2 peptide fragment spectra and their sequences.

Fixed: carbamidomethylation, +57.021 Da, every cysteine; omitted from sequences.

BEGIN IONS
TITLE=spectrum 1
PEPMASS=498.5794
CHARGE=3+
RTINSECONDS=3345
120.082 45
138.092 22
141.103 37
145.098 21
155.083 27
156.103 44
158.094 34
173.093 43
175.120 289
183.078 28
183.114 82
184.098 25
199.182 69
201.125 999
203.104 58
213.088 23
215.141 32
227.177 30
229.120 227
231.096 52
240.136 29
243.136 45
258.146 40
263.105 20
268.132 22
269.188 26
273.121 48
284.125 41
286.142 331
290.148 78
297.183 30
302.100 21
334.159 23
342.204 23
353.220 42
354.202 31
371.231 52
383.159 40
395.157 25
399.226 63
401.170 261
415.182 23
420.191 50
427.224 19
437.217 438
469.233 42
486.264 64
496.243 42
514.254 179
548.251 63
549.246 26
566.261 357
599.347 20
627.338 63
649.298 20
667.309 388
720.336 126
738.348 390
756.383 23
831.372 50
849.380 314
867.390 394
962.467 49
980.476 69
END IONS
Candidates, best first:
1. DLGDLIEATEFDR (prob. 0.99)
Mass error: +7.9 ppm; Explained intensity: 87%
Peaks accounted for:
y1 175.120
y2 290.148
y3 437.217
y4 566.261
y5 667.309
y5++ 334.159
y6 738.348
y7 867.390
y8 980.476
b2 229.120
b3 286.142
b4 401.170
b5 514.254
b6 627.338
b7 756.383
y1-NH3 158.094
y2-NH3 273.121
y3-NH3 420.191
y4-H2O 548.251
y5-H2O 649.298
y6-H2O 720.336
y7-H2O 849.380
y8-H2O 962.467
b3-H2O 268.132
b4-H2O 383.159
b5-H2O 496.243
a2 201.125
a3 258.146
a6 599.347
int. AT-CO 145.098
int. AT-H2O 155.083
int. AT 173.093
int. LI-CO 199.182
int. IE-CO 215.141
int. LI 227.177
int. IE 243.136
int. FD 263.105
int. DLI 342.204
int. LGDL 399.226
F immonium 120.082

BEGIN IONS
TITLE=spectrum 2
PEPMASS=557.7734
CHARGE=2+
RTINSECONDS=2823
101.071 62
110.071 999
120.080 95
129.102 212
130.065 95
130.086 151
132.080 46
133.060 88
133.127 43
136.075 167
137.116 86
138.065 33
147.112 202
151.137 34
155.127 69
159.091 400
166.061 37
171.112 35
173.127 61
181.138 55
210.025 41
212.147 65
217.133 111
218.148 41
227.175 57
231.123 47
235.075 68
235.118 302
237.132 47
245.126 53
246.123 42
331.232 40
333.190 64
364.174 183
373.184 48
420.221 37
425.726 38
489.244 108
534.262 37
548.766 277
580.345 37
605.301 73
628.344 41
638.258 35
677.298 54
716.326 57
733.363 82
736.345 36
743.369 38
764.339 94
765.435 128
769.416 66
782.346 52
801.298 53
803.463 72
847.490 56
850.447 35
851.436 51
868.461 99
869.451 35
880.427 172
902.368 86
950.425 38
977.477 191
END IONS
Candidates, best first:
1. HPFQANSWK (prob. 0.99)
Mass error: -3.0 ppm; Explained intensity: 65%
Peaks accounted for:
y1 147.112
y2 333.190
y3 420.221
y4 534.262
y5 605.301
y6 733.363
y7 880.427
y8 977.477
y8++ 489.244
b2 235.118
b7 782.346
y1-H2O 129.102
y1-NH3 130.086
y6-NH3 716.326
b3-H2O 364.174
b7-H2O 764.339
b8-H2O 950.425
p-H2O++ 548.766
int. PF-CO 217.133
int. PF 245.126
int. PFQ 373.184
Q immonium 101.071
H immonium 110.071
F immonium 120.080
W immonium 159.091

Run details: Material from Homo sapiens was analysed. Digestion was done with trypsin. Precursors were fragmented using HCD.